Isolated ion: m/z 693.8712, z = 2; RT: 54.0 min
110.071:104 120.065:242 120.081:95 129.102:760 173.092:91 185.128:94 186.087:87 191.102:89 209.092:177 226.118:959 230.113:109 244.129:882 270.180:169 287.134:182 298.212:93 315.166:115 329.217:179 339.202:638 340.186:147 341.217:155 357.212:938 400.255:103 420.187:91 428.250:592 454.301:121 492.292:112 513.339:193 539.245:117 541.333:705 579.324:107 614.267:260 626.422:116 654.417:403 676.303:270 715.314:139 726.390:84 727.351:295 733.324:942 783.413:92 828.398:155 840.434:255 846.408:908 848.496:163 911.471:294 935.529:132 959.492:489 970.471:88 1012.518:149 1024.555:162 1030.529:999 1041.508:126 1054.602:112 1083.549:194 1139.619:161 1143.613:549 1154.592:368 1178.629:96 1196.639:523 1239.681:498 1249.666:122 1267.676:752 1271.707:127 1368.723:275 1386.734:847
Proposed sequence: EKIAVIGHSFGGAT
Confidence: moderate, 80%
Lower-ranked matches: KEIAVIGHSFGGAT [very low, 15%]
The order of two neighbouring residues is in doubt.
Fragment matches (best match):
120.065	y1
191.102	y2
539.245	y6
676.303	y7
733.324	y8
846.408	y9
541.333	b5
654.417	b6
848.496	b8
935.529	b9
1139.619	b11
1196.639	b12
1267.676	b13
173.092	y2-H2O
230.113	y3-H2O
287.134	y4-H2O
715.314	y8-H2O
828.398	y9-H2O
1239.681	y13-H2O
1178.629	b12-H2O
1249.666	b13-H2O
513.339	a5
626.422	a6
1386.734	precursor
186.087	int GGA
270.180	int VIG
341.217	int AVIG
110.071	Imm-H
120.081	Imm-F

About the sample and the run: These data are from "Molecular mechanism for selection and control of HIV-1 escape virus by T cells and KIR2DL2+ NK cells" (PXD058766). The study covers Homo sapiens and Human immunodeficiency virus 1. Sample details: strain: CD4.221-C*12:02; material: B lymphoblastoid cells; treatment: HIV-1 NL4-3 infection; genotype: virus wild type; time: 3 days post infection; extract: HLA class I peptides (W6/32 immunoprecipitation); fraction: odd fraction pool. The peptides went into the measurement without being digested by a protease. Acquired on Q Exactive HF.